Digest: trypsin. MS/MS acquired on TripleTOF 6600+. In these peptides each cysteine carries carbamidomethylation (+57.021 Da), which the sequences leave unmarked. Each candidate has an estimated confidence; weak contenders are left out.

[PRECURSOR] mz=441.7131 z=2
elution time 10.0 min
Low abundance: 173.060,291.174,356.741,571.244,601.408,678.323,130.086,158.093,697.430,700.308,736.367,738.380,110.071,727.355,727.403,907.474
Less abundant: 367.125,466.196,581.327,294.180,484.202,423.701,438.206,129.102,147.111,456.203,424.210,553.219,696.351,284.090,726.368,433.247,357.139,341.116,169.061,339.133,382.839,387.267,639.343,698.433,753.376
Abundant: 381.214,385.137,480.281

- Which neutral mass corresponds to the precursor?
  881.412 Da [(m/z − 1.00728) × 2].

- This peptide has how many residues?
  8 residues long.

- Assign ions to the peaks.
  y1+ +K 147.11; y2+ +F 294.18; y3+ +S 381.21; y4+ +V 480.28; y5+ +T 581.33; y6+ +D 696.35; y7+ +G 753.38; y1-H2O+ 129.10; y1-NH3+ 130.09; b2-H2O+ 169.06; b3-H2O+ 284.09; b4-H2O+ 385.14; b5-H2O+ 484.20

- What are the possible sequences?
  EGDTVSFK (almost certain)

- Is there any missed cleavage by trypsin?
  Missed cleavages: none.